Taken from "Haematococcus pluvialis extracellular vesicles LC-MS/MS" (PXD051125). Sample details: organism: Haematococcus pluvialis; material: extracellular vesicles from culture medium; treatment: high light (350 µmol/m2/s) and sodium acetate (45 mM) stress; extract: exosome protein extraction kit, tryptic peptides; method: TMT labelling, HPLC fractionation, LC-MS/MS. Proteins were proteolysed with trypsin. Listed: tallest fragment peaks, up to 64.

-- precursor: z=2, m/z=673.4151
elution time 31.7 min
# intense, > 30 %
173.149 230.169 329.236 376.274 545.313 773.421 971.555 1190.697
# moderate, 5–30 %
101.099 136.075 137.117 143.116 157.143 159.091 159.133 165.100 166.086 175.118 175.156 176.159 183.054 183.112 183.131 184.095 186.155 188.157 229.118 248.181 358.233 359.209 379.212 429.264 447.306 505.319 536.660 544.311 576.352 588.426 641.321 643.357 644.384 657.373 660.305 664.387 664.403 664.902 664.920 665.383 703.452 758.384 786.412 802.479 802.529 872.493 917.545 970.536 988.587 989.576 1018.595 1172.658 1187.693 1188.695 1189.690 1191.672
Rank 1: [+229.1629]-QAIDLAEK[+229.1629] 90%
Modifications: a TMT 6/10/11-plex tag on the N-terminus and a TMT 6/10/11-plex tag on K8 | Monoisotopic mass: 1344.8019 Da | Mass error: +10.2 ppm | Explained intensity: 27% | Backbone bonds with an ion: 6 of 7 | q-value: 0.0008 | Measured neutral mass: 1344.816 Da | Order taken from the database: I3-D4
What each peak is: cleaved tag at 230.169; y1 at 376.274; y7-NH3 at 971.555; b4 at 657.373; b2 at 429.264; y3 at 576.352; b7 at 970.536; y6 at 917.545; p-H2O²⁺ at 664.403; y7 at 988.587; y2 at 505.319